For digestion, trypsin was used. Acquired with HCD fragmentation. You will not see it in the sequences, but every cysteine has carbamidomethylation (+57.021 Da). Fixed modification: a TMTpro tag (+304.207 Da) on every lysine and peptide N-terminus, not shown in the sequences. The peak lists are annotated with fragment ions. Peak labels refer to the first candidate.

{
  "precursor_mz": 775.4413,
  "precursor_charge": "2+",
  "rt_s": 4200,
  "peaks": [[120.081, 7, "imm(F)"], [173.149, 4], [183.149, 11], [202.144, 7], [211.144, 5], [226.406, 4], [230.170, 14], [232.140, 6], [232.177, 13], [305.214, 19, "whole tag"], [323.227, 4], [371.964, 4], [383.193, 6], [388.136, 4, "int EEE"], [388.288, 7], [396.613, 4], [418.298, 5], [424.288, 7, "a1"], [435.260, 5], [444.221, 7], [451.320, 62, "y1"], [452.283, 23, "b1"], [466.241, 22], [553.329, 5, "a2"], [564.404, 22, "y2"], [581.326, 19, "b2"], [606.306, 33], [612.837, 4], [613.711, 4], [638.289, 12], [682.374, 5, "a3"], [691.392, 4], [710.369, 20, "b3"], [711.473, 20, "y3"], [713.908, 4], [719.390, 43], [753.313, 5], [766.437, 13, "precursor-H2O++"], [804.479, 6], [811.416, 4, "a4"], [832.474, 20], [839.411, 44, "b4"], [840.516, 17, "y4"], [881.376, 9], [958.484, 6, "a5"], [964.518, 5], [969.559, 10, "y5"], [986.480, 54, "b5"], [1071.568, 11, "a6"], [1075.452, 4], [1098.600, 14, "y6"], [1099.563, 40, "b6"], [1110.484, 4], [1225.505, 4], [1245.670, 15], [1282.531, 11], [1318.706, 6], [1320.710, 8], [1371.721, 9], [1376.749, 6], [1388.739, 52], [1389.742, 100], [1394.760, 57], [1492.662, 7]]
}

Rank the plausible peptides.
FEEEFIK - 99%

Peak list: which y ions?
y1, y2, y3, y4, y5 and y6.